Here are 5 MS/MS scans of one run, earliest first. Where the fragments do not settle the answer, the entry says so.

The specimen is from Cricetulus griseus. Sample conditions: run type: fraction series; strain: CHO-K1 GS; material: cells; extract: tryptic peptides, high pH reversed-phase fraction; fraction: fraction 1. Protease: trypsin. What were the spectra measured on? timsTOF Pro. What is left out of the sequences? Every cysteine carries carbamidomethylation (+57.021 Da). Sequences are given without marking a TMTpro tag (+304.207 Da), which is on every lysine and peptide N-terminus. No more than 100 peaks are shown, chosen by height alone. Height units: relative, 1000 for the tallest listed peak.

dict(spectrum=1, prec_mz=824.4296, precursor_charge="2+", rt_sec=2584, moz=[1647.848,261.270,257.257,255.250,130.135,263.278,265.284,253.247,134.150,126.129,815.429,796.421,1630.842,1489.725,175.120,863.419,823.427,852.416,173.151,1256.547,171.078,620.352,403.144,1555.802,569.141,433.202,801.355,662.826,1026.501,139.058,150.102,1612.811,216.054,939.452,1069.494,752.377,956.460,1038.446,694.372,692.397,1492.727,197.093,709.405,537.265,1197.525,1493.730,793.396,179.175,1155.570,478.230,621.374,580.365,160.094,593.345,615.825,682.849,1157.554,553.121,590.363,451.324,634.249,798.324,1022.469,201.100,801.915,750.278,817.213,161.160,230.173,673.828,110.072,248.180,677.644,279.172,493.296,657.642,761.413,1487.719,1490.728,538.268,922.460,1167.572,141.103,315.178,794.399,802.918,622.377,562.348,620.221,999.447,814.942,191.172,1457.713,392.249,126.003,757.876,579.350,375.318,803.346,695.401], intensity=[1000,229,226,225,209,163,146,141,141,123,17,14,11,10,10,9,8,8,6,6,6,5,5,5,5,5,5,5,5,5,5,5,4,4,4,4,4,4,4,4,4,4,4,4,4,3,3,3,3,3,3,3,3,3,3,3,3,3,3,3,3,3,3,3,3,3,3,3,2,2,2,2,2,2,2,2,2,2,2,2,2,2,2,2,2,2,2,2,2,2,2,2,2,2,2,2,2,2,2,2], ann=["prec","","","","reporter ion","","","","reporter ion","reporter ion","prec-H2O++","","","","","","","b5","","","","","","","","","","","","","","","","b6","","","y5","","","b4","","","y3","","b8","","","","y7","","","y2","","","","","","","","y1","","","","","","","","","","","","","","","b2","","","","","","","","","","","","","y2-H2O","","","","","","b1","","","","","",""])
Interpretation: STQACSEEK
Est. probability: 0.60
Next best: another sequence or form, probability 0.40

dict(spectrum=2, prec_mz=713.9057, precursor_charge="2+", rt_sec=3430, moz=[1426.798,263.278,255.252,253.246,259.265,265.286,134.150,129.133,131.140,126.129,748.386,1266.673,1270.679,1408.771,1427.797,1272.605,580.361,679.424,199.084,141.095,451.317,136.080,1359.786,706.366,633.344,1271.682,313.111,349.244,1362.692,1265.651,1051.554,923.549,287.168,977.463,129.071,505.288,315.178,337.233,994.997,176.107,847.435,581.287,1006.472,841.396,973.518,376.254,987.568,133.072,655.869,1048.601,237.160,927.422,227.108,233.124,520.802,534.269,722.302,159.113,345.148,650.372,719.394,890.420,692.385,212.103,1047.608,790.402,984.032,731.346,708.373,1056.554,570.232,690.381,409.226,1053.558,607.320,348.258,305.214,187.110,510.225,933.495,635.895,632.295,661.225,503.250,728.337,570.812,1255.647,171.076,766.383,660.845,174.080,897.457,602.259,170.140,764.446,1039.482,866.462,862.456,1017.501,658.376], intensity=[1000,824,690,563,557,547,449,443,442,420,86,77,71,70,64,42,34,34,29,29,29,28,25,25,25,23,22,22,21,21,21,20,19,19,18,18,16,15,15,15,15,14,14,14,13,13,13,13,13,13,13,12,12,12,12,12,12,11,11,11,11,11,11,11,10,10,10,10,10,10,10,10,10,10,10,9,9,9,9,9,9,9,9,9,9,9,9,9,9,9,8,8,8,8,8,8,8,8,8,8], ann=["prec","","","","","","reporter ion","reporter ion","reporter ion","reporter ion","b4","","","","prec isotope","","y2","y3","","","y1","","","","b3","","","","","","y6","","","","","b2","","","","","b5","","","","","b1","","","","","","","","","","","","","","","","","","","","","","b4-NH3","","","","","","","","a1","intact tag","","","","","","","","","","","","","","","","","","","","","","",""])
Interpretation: AEQDVEK
Est. probability: 0.70
Next best: another sequence or form, probability 0.30

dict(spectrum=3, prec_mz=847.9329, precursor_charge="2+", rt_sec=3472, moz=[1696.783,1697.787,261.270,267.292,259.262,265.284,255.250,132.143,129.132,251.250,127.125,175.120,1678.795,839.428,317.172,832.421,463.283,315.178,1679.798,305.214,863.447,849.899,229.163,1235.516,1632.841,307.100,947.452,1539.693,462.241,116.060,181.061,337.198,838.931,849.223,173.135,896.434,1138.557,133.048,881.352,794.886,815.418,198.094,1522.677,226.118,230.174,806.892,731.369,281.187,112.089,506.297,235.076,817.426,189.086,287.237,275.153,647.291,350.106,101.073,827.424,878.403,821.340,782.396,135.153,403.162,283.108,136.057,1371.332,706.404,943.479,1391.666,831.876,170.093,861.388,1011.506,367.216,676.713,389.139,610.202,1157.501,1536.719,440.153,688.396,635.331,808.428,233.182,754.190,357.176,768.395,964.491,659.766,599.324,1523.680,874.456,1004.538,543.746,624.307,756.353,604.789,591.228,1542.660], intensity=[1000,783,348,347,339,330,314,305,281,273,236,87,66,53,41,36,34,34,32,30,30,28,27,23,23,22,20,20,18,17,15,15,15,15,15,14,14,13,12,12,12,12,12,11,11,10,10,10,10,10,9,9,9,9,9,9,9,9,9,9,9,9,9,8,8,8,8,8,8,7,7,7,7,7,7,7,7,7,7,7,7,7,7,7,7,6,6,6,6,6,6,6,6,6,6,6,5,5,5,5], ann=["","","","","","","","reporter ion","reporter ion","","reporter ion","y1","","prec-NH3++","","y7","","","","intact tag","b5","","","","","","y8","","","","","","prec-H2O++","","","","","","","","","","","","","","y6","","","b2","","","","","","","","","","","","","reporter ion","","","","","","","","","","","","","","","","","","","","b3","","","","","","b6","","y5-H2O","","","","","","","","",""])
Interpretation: NSEIDTNQNSLR
Est. probability: 0.75
Next best: another sequence or form, probability 0.25

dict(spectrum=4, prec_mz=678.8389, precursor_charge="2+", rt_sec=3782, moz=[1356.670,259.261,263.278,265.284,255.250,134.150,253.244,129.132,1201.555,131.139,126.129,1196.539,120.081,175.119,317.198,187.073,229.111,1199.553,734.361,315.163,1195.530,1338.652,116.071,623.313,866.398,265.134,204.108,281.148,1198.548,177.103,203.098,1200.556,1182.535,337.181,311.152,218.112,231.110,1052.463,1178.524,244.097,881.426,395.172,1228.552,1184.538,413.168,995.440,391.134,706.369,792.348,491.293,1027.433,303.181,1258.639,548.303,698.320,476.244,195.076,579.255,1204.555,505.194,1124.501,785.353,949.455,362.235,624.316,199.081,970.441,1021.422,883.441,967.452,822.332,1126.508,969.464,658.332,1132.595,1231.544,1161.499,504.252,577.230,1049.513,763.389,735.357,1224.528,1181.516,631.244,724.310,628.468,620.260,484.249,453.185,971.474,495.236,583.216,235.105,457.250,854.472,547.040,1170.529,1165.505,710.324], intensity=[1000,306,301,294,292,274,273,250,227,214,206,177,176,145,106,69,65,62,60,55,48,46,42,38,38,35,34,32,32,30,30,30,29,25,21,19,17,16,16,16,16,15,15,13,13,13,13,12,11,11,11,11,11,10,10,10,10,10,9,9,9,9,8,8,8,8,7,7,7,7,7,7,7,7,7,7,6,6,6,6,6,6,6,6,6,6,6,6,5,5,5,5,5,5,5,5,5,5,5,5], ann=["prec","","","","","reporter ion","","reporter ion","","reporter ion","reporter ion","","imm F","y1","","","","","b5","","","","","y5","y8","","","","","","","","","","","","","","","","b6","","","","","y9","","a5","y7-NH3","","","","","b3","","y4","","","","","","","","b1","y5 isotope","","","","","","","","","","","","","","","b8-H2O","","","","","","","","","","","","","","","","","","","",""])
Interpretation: GEGGEFSVDR
Est. probability: 0.90
Next best: none found
Modified residues: only the fixed ones; Chemical formula: C51[13C]7H90N14[15N]2O21; Mass error: -0.7 ppm; Bonds covered: 6 of 9; Order not fixed by the main ion series: G4-E5, S7-D9

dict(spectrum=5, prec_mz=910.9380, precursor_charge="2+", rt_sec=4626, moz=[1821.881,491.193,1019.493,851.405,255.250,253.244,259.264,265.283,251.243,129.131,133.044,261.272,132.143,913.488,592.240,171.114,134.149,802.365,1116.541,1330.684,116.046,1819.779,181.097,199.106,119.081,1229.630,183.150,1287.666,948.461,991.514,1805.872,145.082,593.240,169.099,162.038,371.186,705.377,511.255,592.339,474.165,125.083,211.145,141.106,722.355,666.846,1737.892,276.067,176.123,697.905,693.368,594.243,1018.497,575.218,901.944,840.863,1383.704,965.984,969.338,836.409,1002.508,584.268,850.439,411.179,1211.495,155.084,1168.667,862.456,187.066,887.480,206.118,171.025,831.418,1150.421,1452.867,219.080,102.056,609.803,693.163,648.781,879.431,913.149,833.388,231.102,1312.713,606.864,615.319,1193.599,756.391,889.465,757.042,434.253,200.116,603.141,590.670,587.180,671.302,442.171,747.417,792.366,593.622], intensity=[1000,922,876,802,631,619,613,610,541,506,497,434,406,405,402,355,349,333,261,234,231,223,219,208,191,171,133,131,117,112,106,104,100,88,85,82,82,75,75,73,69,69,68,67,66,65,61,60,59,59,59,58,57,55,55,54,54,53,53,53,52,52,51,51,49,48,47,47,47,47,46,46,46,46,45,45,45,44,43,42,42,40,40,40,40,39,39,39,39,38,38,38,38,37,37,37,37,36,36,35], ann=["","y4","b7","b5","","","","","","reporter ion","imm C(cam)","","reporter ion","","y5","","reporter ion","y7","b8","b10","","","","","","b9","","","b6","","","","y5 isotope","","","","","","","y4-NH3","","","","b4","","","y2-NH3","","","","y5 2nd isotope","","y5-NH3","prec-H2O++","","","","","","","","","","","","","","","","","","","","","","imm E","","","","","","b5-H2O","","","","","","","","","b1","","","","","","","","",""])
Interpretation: ENSSEPAPITPTCN
Est. probability: 0.99
Next best: none found
Modified residues: only the fixed ones; Chemical formula: C69[13C]7H122N18[15N]2O29S; Mass error: +1.7 ppm; Bonds covered: 8 of 13; Order not fixed by the main ion series: N2-S4, P11-N14